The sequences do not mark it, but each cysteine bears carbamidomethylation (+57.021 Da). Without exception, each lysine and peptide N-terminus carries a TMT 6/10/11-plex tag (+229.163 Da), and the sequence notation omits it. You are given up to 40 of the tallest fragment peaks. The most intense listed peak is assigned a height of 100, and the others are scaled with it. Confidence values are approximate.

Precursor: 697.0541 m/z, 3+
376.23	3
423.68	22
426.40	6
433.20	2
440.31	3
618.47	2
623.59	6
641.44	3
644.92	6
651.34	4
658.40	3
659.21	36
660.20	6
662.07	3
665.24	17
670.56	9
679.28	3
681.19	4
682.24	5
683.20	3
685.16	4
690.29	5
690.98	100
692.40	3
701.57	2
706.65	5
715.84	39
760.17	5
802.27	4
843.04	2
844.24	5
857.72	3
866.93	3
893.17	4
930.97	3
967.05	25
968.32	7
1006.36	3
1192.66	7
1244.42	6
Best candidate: LQFFQIGEHTPEGK
Chance of being right: 0.99
Modified residues: only the fixed ones
Mass error: -0.2 ppm
Explained intensity: 59%
Organism: Mus musculus
Measured neutral mass: 2088.140 Da
Order not shown by the fragments: L1-Q5, G7-E8, P11-E12
Ions assigned: [(690.98, "p-H2O+++"), (715.84, "b10++"), (659.21, "y4"), (665.24, "b9++"), (1192.66, "b8"), (660.20, "y4 iso1"), (760.17, "y5"), (893.17, "b5"), (1006.36, "b6"), (376.23, "y1"), (433.20, "y2")]

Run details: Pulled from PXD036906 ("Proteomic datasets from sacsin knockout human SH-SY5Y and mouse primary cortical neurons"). organism=Mus musculus. The peptides result from digestion with trypsin. Fragmentation type: CID. Fragments were measured at unit resolution, so match them within 0.5 m/z.